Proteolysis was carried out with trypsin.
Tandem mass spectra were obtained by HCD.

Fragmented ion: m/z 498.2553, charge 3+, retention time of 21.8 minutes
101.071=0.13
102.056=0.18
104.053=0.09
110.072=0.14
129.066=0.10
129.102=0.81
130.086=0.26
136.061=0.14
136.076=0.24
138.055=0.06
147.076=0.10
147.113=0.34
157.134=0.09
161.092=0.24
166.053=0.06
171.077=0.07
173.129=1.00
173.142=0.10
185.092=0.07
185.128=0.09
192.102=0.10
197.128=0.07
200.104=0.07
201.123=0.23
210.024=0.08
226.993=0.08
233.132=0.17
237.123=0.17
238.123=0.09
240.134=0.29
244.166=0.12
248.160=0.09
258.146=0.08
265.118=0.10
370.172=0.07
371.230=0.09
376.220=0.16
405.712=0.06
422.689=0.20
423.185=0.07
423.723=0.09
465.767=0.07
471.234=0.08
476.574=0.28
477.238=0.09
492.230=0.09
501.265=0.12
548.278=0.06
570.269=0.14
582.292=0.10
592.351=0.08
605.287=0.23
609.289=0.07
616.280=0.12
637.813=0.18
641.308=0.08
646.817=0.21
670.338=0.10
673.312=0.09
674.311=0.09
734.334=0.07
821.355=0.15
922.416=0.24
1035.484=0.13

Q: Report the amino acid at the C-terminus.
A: Lysine (K).

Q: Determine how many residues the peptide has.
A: 15 residues long.

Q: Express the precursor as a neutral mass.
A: From (m/z − 1.00728) × 3 we get 1491.744 Da.

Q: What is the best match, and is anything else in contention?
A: TVEKITSEGGDGATK [0.99]

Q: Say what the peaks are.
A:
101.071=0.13 none
102.056=0.18 Imm-E
104.053=0.09 none
110.072=0.14 none
129.066=0.10 none
129.102=0.81 y1-H2O
130.086=0.26 y1-NH3
136.061=0.14 none
136.076=0.24 none
138.055=0.06 none
147.076=0.10 none
147.113=0.34 y1
157.134=0.09 none
161.092=0.24 none
166.053=0.06 none
171.077=0.07 none
173.129=1.00 a2
173.142=0.10 none
185.092=0.07 none
185.128=0.09 none
192.102=0.10 none
197.128=0.07 none
200.104=0.07 none
201.123=0.23 b2
210.024=0.08 none
226.993=0.08 none
233.132=0.17 none
237.123=0.17 y5-H2O(2+)
238.123=0.09 none
240.134=0.29 none
244.166=0.12 none
248.160=0.09 y2
258.146=0.08 none
265.118=0.10 none
370.172=0.07 none
371.230=0.09 int EKI
376.220=0.16 y4
405.712=0.06 none
422.689=0.20 none
423.185=0.07 none
423.723=0.09 none
465.767=0.07 none
471.234=0.08 none
476.574=0.28 none
477.238=0.09 none
492.230=0.09 none
501.265=0.12 none
548.278=0.06 y6
570.269=0.14 none
582.292=0.10 y12(2+)
592.351=0.08 none
605.287=0.23 y7
609.289=0.07 none
616.280=0.12 none
637.813=0.18 y13-H2O(2+)
641.308=0.08 none
646.817=0.21 y13(2+)
670.338=0.10 none
673.312=0.09 none
674.311=0.09 none
734.334=0.07 y8
821.355=0.15 y9
922.416=0.24 y10
1035.484=0.13 y11

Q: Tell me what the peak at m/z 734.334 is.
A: At m/z 734.334: y8, corresponding to the last 8 residues (EGGDGATK), charge 1+.

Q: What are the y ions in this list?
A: y1, y2, y4, y6, y7, y8, y9, y10, y11, y12 and y13.

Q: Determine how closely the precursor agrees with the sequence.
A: The error is +1.6 ppm relative to the theoretical m/z of 498.2545.

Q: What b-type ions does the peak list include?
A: b2.